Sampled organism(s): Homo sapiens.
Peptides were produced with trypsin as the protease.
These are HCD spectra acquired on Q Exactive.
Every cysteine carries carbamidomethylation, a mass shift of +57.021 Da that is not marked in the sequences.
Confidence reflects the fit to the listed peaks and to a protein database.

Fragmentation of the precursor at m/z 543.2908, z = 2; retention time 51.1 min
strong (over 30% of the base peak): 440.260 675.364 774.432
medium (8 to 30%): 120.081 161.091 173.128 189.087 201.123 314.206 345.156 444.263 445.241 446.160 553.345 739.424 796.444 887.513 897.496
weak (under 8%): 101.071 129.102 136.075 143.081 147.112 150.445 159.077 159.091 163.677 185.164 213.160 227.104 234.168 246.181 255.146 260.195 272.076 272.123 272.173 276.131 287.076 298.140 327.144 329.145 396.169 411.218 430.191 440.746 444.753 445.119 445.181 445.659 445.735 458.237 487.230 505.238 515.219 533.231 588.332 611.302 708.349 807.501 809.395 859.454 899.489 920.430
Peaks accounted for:
ion	m/z
y2+	272.173
y4+	440.260
y5+	553.345
y6+	739.424
y7+	796.444
y8+	897.496
b2+	189.087
b5+	533.231
y2-NH3+	255.146
b3-H2O+	272.123
b4-H2O+	329.145
b5-H2O+	515.219
a2+	161.091
a5+	505.238
internal TG	159.077
internal TGW-H2O	327.144
internal TGW	345.156
internal TGWI	458.237
imm. W	159.091
Plausible peptides:
1. TSTGWIPAPR (firm)
Chemical formula: C49H76N14O14; Theoretical neutral mass: 1084.5665 Da; Precursor mass error: +0.5 ppm; Explained intensity: 46%; Cleavages seen: 6 of 9; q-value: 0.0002; Protein match: Complement factor H (CFH, P08603); Location: 310-319; Organism: Homo sapiens